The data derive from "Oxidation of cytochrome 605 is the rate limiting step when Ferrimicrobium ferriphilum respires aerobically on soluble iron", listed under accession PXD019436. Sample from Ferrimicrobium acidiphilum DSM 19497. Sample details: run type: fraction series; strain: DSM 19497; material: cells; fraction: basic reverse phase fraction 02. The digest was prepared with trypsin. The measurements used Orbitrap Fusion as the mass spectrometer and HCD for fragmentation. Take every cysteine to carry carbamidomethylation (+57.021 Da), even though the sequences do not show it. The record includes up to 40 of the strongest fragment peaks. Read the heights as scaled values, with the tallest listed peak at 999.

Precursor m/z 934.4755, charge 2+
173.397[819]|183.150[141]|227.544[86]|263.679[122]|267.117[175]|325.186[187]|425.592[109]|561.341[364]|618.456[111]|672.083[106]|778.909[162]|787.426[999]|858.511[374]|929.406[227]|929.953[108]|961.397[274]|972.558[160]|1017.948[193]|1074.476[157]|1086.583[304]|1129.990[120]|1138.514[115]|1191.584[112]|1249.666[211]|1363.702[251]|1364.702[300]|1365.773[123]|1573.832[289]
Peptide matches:
  YMPINYNNPTVGPIFK (very likely, 90%)
Calculated monoisotopic mass: 1866.9338 Da
Mass error: +1.4 ppm
Intensity explained: 56%
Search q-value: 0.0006
Protein's organism: Ferrimicrobium acidiphilum
Peptide ends: one end was not made by the enzyme
Order not fixed by the main ion series: Y1-M2, P3-I4, P9-V11, G12-K16
Interpreted peaks: 561.341 = y5, 858.511 = y8, 972.558 = y9, 1086.583 = y10, 1249.666 = y11, 1363.702 = y12, 1573.832 = y14, 787.426 = y14 2+, 778.909 = y14-NH3 2+, 267.117 = a2, 325.186 = PIN internal, 1364.702 = y12 isotope